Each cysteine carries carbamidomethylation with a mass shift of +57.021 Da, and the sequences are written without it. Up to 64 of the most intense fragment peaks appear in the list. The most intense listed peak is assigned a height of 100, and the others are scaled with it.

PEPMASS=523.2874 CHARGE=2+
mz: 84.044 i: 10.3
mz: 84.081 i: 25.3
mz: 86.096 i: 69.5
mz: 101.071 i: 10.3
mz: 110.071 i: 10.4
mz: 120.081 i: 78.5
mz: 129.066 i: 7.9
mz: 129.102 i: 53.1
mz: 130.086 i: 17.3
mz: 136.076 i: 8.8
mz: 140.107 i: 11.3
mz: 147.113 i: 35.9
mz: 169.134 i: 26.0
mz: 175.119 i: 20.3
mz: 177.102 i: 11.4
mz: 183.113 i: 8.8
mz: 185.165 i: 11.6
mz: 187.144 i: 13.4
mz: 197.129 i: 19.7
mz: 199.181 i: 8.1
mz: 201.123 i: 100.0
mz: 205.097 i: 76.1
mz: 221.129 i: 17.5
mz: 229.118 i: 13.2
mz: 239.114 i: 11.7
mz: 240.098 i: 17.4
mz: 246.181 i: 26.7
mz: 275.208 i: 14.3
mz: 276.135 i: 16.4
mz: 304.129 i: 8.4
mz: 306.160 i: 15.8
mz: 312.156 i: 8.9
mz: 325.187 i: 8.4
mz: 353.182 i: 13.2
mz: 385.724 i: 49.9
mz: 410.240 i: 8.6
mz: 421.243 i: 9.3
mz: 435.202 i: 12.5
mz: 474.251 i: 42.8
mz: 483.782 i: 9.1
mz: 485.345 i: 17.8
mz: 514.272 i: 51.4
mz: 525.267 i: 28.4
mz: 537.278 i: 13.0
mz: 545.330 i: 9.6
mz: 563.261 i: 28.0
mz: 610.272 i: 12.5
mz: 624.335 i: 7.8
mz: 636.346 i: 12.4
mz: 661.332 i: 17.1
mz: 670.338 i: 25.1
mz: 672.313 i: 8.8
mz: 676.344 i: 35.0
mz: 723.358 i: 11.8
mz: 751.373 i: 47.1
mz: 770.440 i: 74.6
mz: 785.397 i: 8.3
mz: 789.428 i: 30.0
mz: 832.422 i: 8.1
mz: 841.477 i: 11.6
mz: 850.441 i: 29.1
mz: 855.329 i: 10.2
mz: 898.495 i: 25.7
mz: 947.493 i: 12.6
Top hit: FGAPQK[+56.0262]DVK
Confidence in the match: fairly confident
Modified residues: propionylation on K6 | Calculated mass: 1044.5604 Da | Backbone bonds with an ion: 6 of 8 | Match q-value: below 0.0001 | Species: Homo sapiens | Residues the ladder does not order: P4-Q5, K6-D7
Fragment assignments:
mz: 84.044 i: 10.3 annotation: imm Q-NH3
mz: 84.081 i: 25.3 annotation: imm K-NH3
mz: 86.096 i: 69.5 annotation: ?
mz: 101.071 i: 10.3 annotation: imm Q
mz: 110.071 i: 10.4 annotation: ?
mz: 120.081 i: 78.5 annotation: imm F
mz: 129.066 i: 7.9 annotation: ?
mz: 129.102 i: 53.1 annotation: y1-H2O
mz: 130.086 i: 17.3 annotation: y1-NH3
mz: 136.076 i: 8.8 annotation: ?
mz: 140.107 i: 11.3 annotation: ?
mz: 147.113 i: 35.9 annotation: y1
mz: 169.134 i: 26.0 annotation: ?
mz: 175.119 i: 20.3 annotation: ?
mz: 177.102 i: 11.4 annotation: a2
mz: 183.113 i: 8.8 annotation: ?
mz: 185.165 i: 11.6 annotation: ?
mz: 187.144 i: 13.4 annotation: ?
mz: 197.129 i: 19.7 annotation: ?
mz: 199.181 i: 8.1 annotation: ?
mz: 201.123 i: 100.0 annotation: ?
mz: 205.097 i: 76.1 annotation: b2
mz: 221.129 i: 17.5 annotation: ?
mz: 229.118 i: 13.2 annotation: ?
mz: 239.114 i: 11.7 annotation: ?
mz: 240.098 i: 17.4 annotation: ?
mz: 246.181 i: 26.7 annotation: y2
mz: 275.208 i: 14.3 annotation: ?
mz: 276.135 i: 16.4 annotation: b3
mz: 304.129 i: 8.4 annotation: ?
mz: 306.160 i: 15.8 annotation: ?
mz: 312.156 i: 8.9 annotation: ?
mz: 325.187 i: 8.4 annotation: ?
mz: 353.182 i: 13.2 annotation: ?
mz: 385.724 i: 49.9 annotation: y6++
mz: 410.240 i: 8.6 annotation: int. PQK[+56.0262]
mz: 421.243 i: 9.3 annotation: y7++
mz: 435.202 i: 12.5 annotation: ?
mz: 474.251 i: 42.8 annotation: ?
mz: 483.782 i: 9.1 annotation: ?
mz: 485.345 i: 17.8 annotation: ?
mz: 514.272 i: 51.4 annotation: ?
mz: 525.267 i: 28.4 annotation: int. PQK[+56.0262]D
mz: 537.278 i: 13.0 annotation: ?
mz: 545.330 i: 9.6 annotation: y4
mz: 563.261 i: 28.0 annotation: ?
mz: 610.272 i: 12.5 annotation: ?
mz: 624.335 i: 7.8 annotation: int. PQK[+56.0262]DV
mz: 636.346 i: 12.4 annotation: ?
mz: 661.332 i: 17.1 annotation: ?
mz: 670.338 i: 25.1 annotation: ?
mz: 672.313 i: 8.8 annotation: ?
mz: 676.344 i: 35.0 annotation: ?
mz: 723.358 i: 11.8 annotation: ?
mz: 751.373 i: 47.1 annotation: ?
mz: 770.440 i: 74.6 annotation: y6
mz: 785.397 i: 8.3 annotation: ?
mz: 789.428 i: 30.0 annotation: ?
mz: 832.422 i: 8.1 annotation: ?
mz: 841.477 i: 11.6 annotation: y7
mz: 850.441 i: 29.1 annotation: ?
mz: 855.329 i: 10.2 annotation: ?
mz: 898.495 i: 25.7 annotation: y8
mz: 947.493 i: 12.6 annotation: ?

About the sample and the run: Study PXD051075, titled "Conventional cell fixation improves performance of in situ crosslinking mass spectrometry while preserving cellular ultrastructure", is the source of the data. Organisms in this study: Escherichia coli and Homo sapiens. The study tests whether pre-fixing cells with 4% formaldehyde, optionally followed by Triton X-100 permeabilization, preserves cell structure and improves in situ protein labeling and crosslinking for crosslinking mass spectrometry. These runs are monovalent NHS-ester labeling experiments in A549 lung carcinoma cells, comparing live cells with formaldehyde-fixed and fixed plus permeabilized cells, to measure the percent of the proteome labeled. The sample: strain: A549; material: cells; treatment: 4% formaldehyde fixation; dose: 1 mM labeling reagent; time: 30 min labeling; medium: Ham's F-12K with 10% FBS. For digestion, trypsin was used. Recorded with HCD fragmentation (instrument: Orbitrap Eclipse).